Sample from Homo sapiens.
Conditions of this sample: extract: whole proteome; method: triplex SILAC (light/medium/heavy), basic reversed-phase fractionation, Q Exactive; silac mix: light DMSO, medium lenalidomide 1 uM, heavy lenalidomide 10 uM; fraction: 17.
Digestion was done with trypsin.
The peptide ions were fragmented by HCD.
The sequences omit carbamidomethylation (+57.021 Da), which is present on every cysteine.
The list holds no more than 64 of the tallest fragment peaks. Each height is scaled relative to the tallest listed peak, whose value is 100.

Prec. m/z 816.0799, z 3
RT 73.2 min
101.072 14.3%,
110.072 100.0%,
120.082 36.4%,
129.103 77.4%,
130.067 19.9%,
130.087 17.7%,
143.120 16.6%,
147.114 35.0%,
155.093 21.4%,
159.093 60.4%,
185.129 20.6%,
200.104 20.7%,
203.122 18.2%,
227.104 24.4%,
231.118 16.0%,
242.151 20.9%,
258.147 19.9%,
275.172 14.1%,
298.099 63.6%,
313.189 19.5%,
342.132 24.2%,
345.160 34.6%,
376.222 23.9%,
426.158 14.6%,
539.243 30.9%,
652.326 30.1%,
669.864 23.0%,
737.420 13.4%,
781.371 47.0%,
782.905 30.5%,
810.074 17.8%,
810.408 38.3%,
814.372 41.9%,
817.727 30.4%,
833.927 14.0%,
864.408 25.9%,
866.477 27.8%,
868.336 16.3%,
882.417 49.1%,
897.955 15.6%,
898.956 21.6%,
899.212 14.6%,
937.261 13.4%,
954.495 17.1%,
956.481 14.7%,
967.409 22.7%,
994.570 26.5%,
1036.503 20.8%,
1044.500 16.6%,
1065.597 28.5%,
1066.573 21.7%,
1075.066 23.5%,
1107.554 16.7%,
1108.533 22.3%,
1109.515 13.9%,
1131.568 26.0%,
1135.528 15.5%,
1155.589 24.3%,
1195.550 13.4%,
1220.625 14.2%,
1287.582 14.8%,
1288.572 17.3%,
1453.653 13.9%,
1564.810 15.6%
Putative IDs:
1. HCQLLETPESWAKETFLTQK, 99%
Modifications: only the fixed ones; Monoisotopic mass: 2445.1998 Da; Error: +7.4 ppm; Intensity explained: 63%; Bond coverage: 15 of 19; Observed mass: 2445.218 Da; Residues the ladder does not order: H1-C2, P8-E9, T15-L17
Matched peaks:
110.072	Imm-H
129.103	y1-H2O
298.099	b2
159.093	Imm-W
882.417	b7
781.371	b6
810.408	p-NH3(3+)
120.082	Imm-F
147.114	y1
345.160	internal SWA
539.243	b4
782.905	y13(2+)
652.326	b5
1065.597	y9
866.477	y7
994.570	y8
864.408	b7-H2O
227.104	internal PE
376.222	y3
1075.066	y18(2+)
669.864	y11(2+)
242.151	internal QL
258.147	y2-NH3
810.074	p-H2O(3+)
130.087	y1-NH3
954.495	y16(2+)
897.955	y15(2+)
1564.810	y13
426.158	b3
101.072	Imm-Q
275.172	y2
737.420	y6
1195.550	b10